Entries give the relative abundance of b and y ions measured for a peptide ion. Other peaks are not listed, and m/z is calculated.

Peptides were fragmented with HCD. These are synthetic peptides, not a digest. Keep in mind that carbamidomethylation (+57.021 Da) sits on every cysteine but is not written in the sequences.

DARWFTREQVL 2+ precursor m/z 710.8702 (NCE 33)
1078.568 ... 9 y8
892.489 ... 6 y7
745.420 ... 3 y6
676.320 ... 6 b5
653.357 ... 100 y10 2+
645.323 ... 6 b10 2+
595.789 ... 6 b9 2+
531.759 ... 9 b8 2+
529.252 ... 3 b4
467.238 ... 3 b7 2+
343.172 ... 12 b3
231.170 ... 6 y2
187.071 ... 6 b2
132.102 ... 6 y1

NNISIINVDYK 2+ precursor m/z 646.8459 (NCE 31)
1064.599 ... 16 y9
951.515 ... 67 y8
868.489 ... 2 b8
864.483 ... 19 y7
751.398 ... 37 y6
638.314 ... 34 y5
524.271 ... 10 y4
429.209 ... 5 b4
425.203 ... 16 y3
342.177 ... 29 b3
310.176 ... 22 y2
229.093 ... 100 b2
147.113 ... 15 y1

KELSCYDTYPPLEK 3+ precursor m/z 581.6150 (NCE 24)
1160.493 ... 5 b9
997.430 ... 22 b8
962.483 ... 7 y8
896.382 ... 9 b7
847.456 ... 12 y7
781.355 ... 5 b6
746.408 ... 14 y6
618.292 ... 14 b5
583.345 ... 100 y5
580.750 ... 1 b9 2+
499.218 ... 14 b8 2+
486.292 ... 8 y4
458.261 ... 2 b4
448.695 ... 3 b7 2+
373.708 ... 5 y6 2+
371.229 ... 7 b3
292.176 ... 21 y5 2+
258.145 ... 1 b2
147.113 ... 2 y1

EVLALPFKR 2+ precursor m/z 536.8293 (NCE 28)
844.540 ... 34 y7
731.456 ... 37 y6
660.419 ... 26 y5
547.335 ... 100 y4
526.324 ... 4 b5
472.308 ... 10 y8 2+
450.282 ... 2 y3
422.774 ... 68 y7 2+
413.239 ... 25 b4
366.232 ... 9 y6 2+
342.202 ... 22 b3
330.713 ... 10 y5 2+
303.214 ... 2 y2
274.171 ... 6 y4 2+
229.118 ... 48 b2
175.119 ... 9 y1

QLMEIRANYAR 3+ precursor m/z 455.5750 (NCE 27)
618.830 ... 14 y10 2+
594.299 ... 4 y5
562.287 ... 100 y9 2+
523.262 ... 2 y4
496.767 ... 68 y8 2+
432.246 ... 74 y7 2+
409.219 ... 2 y3
375.704 ... 15 y6 2+
246.156 ... 1 y2
242.150 ... 2 b2
175.119 ... 5 y1

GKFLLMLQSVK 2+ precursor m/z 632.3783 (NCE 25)
1117.644 ... 5 b10
1078.633 ... 100 y9
1018.575 ... 2 b9
931.565 ... 68 y8
818.480 ... 71 y7
803.485 ... 8 b7
705.396 ... 64 y6
690.401 ... 13 b6
574.356 ... 22 y5
559.360 ... 24 b5
539.820 ... 3 y9 2+
461.272 ... 14 y4
446.276 ... 37 b4
333.192 ... 22 b3
246.181 ... 5 y2
186.124 ... 65 b2
147.113 ... 14 y1

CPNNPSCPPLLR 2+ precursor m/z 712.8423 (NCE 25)
1250.566 ... 7 b11
1167.594 ... 9 y10
1053.551 ... 18 y9
939.508 ... 100 y8
842.455 ... 11 y7
830.292 ... 14 b7
755.423 ... 14 y6
670.261 ... 5 b6
632.827 ... 16 y11 2+
595.393 ... 68 y5
584.301 ... 7 y10 2+
486.177 ... 43 b4
470.258 ... 11 y8 2+
372.134 ... 11 b3
288.203 ... 5 y2
258.091 ... 9 b2
175.119 ... 9 y1

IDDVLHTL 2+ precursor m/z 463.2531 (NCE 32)
812.415 ... 88 y7
794.404 ... 50 b7
697.388 ... 42 y6
582.361 ... 14 y5
483.293 ... 26 y4
443.214 ... 11 b4
370.208 ... 100 y3
344.145 ... 26 b3
242.150 ... 2 y4 2+
233.150 ... 11 y2
229.118 ... 42 b2
132.102 ... 11 y1

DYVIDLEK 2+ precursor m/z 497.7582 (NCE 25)
716.419 ... 100 y6
617.350 ... 73 y5
504.266 ... 16 y4
440.245 ... 2 y7 2+
389.239 ... 5 y3
378.166 ... 13 b3
358.713 ... 4 y6 2+
279.098 ... 56 b2
276.155 ... 3 y2
147.113 ... 2 y1

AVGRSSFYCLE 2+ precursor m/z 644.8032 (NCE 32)
1141.546 ... 6 b10
1118.494 ... 16 y9
1028.462 ... 78 b9
868.431 ... 100 b8
705.368 ... 51 b7
558.299 ... 7 b6
514.735 ... 4 b9 2+
434.719 ... 6 b8 2+
421.175 ... 13 y3
384.235 ... 4 b4
261.145 ... 47 y2
171.113 ... 8 b2
148.060 ... 38 y1

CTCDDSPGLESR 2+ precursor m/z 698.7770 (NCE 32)
1236.516 ... 12 y11
1135.468 ... 80 y10
975.438 ... 51 y9
860.411 ... 41 y8
745.384 ... 71 y7
739.202 ... 2 b6
658.352 ... 100 y6
652.170 ... 3 b5
568.238 ... 3 y10 2+
561.299 ... 14 y5
537.143 ... 3 b4
504.278 ... 3 y4
422.116 ... 6 b3
391.194 ... 17 y3
329.680 ... 2 y6 2+
262.151 ... 26 y2
262.086 ... 30 b2
175.119 ... 8 y1

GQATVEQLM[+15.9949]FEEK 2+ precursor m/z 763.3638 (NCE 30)
1340.640 ... 31 y11
1269.603 ... 37 y10
1168.555 ... 46 y9
1069.487 ... 93 y8
940.444 ... 35 y7
827.426 ... 3 b8
812.386 ... 34 y6
714.342 ... 4 b7
699.302 ... 34 y5
670.824 ... 1 y11 2+
635.305 ... 12 y10 2+
586.283 ... 2 b6
584.781 ... 4 y9 2+
552.266 ... 30 y4
457.241 ... 9 b5
405.198 ... 12 y3
358.172 ... 19 b4
276.155 ... 15 y2
257.124 ... 40 b3
186.087 ... 100 b2
147.113 ... 12 y1